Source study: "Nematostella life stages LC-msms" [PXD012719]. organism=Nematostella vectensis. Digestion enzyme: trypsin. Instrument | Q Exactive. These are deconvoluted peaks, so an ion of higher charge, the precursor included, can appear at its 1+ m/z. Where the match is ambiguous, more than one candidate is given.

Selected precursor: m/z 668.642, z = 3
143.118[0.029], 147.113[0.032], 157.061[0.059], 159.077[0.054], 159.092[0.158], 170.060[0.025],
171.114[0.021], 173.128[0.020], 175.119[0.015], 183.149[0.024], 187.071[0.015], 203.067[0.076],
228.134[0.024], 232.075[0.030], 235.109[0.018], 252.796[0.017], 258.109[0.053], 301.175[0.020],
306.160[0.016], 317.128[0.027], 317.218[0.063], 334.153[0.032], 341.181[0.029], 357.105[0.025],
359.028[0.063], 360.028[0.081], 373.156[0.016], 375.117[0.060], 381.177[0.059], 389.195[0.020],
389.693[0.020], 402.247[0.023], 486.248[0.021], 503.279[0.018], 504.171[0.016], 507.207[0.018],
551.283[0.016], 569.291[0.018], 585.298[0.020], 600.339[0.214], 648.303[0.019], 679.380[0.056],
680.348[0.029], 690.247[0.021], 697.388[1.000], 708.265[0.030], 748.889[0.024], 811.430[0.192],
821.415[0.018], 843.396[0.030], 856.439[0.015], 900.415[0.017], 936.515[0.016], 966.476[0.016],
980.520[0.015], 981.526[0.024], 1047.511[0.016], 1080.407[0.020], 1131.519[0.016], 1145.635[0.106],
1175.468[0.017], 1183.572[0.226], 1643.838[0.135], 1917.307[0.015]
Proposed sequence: SDGDFWWEGLNPPADGIK, probability 0.99
Molecular formula: C92H126N22O29
Monoisotopic mass: 2002.9061 Da
Share of listed intensity explained: 63%
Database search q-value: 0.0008
From protein: phosphoenolpyruvate carboxykinase (GTP) (NEMVEDRAFT_v1g166171, A7S417)
Specificity: one end was not made by the enzyme
Order taken from the database: S1-D2, G3-D4, F5-W6, W7-E8, A14-D15, G16-I17
Fragment matches: 143.118: internal GL-CO, 147.113: y1, 159.077: internal EG-CO, 159.092: Imm-W, 171.114: internal GL, 187.071: internal EG, 203.067: b2, 228.134: internal LN, 306.160: internal FW-CO, 317.218: y3, 334.153: internal FW, 357.105: b4-H2O, 375.117: b4, 381.177: internal PPAD, 486.248: y5-NH3, 503.279: y5, 504.171: b5-H2O, 551.283: internal PPADGI, 600.339: y6, 679.380: y7-H2O, 690.247: b6-H2O, 697.388: y7, 708.265: b6, 811.430: y8, 981.526: y10, 1080.407: b9, 1175.468: b10-H2O